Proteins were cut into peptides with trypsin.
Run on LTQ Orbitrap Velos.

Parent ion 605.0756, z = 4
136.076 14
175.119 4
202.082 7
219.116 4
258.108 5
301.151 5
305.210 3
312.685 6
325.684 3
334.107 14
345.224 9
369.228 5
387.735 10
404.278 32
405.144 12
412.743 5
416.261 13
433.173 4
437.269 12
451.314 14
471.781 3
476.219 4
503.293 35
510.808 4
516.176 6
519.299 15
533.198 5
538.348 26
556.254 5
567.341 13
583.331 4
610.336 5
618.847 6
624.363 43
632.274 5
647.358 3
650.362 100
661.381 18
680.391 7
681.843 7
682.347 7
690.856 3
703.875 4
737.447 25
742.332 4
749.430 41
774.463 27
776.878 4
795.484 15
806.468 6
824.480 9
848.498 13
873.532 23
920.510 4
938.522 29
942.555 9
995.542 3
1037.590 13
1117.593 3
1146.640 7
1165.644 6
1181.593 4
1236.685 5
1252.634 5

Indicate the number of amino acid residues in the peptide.
Peptide length = 20 residues.

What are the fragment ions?
175.119 is y1 | 345.224 is y3 | 416.261 is y4 | 503.293 is y5 | 650.362 is y6 | 325.684 is y6++ | 749.430 is y7 | 848.498 is y8 | 995.542 is y9 | 1181.593 is y11 | 1252.634 is y12 | 690.856 is y13++ | 404.278 is b1 | 567.341 is b2 | 624.363 is b3 | 737.447 is b4 | 824.480 is b5 | 938.522 is b6 | 1037.590 is b7 | 1165.644 is b8 | 1236.685 is b9 | 1117.593 is y11-CH4SO | 681.843 is y13-H2O++ | 806.468 is b5-H2O | 920.510 is b6-H2O | 202.082 is internal SN | 258.108 is internal AGE | 301.151 is internal SNV | 334.107 is internal GEM[+15.9949] | 405.144 is internal AGEM[+15.9949] | 433.173 is internal GEM[+15.9949]V | 136.076 is Y immonium | 305.210 is whole tag | 682.347 is y13-H2O++ iso1

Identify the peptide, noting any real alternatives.
[+304.2054]-VYGLSNVQAGEM[+15.9949]VVFSAGLR
Posterior probability: 99%
Could also be: none close

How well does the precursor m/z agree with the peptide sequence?
The m/z should be 605.0755 in theory, so the error is +0.2 ppm.

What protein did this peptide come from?
ATP synthase subunit alpha (PTTT1_LOCUS15819, A0A8J9S2W4), residues 59 to 78; number of other genes with the same peptide: 1.